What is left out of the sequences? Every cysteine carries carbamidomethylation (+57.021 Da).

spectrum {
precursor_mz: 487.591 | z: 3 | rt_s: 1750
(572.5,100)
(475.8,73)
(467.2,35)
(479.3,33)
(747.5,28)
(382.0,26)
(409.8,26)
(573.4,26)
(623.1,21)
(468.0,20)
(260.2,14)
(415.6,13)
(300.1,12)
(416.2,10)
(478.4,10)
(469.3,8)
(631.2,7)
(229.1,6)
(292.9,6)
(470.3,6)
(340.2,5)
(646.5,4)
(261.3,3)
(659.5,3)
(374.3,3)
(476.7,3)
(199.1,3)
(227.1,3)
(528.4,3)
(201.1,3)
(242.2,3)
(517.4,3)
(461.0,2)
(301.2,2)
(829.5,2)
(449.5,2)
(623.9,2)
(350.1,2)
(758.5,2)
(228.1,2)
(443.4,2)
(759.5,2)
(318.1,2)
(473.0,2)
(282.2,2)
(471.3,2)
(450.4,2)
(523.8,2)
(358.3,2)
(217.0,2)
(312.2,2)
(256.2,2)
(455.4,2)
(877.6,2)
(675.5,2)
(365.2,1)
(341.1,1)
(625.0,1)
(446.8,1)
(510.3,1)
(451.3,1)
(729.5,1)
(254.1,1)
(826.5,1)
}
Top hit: DTTPIPHN(+0.98)GVRPR (95%)
Molecular formula: C62H101N21O20
Intensity explained: 37%
Cleavages seen: 6 of 12
Observed mass: 1459.751 Da
Order not fixed by the main ion series: D1-T2, P4-I5, P6-H7, G9-V10, R11-R13
Ions assigned:
199.1: b_2-H2O
292.9: y_5++
300.1: b_3-H2O
350.1: y_6++
382.0: b_7++ or y_10+++
467.2: y_8++
517.4: b_10++
528.4: b_5
572.5: y_10++
623.1: y_11++

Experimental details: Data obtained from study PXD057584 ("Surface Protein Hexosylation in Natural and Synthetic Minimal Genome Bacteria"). Organisms in this study: Mycoplasmoides genitalium G37 and Mycoplasma mycoides subsp. capri str. GM12. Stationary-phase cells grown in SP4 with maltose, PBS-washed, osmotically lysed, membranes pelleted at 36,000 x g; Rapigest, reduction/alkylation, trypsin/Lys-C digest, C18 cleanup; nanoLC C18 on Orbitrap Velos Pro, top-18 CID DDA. The digestion used trypsin. Note that the instrument was LTQ Orbitrap Velos Pro. Low-resolution MS/MS; allow 0.5 m/z on fragment masses.